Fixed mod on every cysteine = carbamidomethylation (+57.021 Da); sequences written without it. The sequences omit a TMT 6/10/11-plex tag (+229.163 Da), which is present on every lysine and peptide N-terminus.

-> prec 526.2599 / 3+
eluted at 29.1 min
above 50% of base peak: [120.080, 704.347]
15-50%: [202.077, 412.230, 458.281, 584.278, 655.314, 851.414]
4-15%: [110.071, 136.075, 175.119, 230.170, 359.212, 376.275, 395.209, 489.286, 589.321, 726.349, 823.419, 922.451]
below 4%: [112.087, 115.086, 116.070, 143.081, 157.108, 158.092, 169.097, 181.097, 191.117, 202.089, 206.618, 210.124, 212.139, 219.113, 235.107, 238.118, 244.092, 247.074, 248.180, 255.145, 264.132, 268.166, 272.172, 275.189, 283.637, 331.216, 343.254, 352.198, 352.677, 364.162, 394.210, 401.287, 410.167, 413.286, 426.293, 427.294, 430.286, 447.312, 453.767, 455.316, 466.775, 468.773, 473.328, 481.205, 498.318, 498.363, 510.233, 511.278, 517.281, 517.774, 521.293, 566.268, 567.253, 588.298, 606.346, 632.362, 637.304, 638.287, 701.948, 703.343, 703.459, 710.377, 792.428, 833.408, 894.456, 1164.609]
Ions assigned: 175.119 is y(1) | 272.172 is y(2) | 412.230 is y(4) | 206.618 is y(4)^2+ | 264.132 is y(5)^2+ | 584.278 is y(6) | 655.314 is y(7) | 726.349 is y(8) | 359.212 is b(1) | 458.281 is b(2) | 589.321 is b(3) | 704.347 is b(4) | 851.414 is b(5) | 922.451 is b(6) | 157.108 is y(1)-H2O | 158.092 is y(1)-NH3 | 255.145 is y(2)-NH3 | 510.233 is y(5)-NH3 | 566.268 is y(6)-H2O | 567.253 is y(6)-NH3 | 283.637 is y(6)-H2O^2+ | 637.304 is y(7)-H2O | 638.287 is y(7)-NH3 | 833.408 is b(5)-H2O | 331.216 is a(1) | 430.286 is a(2) | 823.419 is a(5) | 894.456 is a(6) | 115.086 is int(AA-CO) | 143.081 is int(AA) | 181.097 is int(T[Dehydrated]P) | 191.117 is int(FA-CO) | 219.113 is int(FA) | 238.118 is int(GT[Dehydrated]P) | 244.092 is int(AGD) | 247.074 is int(MD) | 112.087 is R-NH3 immonium | 120.080 is F immonium | 230.170 is intact tag
Peptide matches:
#1 EVMDFAAGDGT[Dehydrated]PR	0.90
Modifications: dehydration on T11; Backbone bonds with an ion: 11 of 12; Observed mass: 1575.758 Da; Order not shown by the fragments: G10-T11

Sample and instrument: Species of origin: Chryseobacterium sp. P567. The sample: strain: WX1; material: cells; time: 24 h; medium: doxycycline degradation medium. The peptides result from digestion with trypsin. Instrument: Orbitrap Exploris 480 (fragmentation by HCD).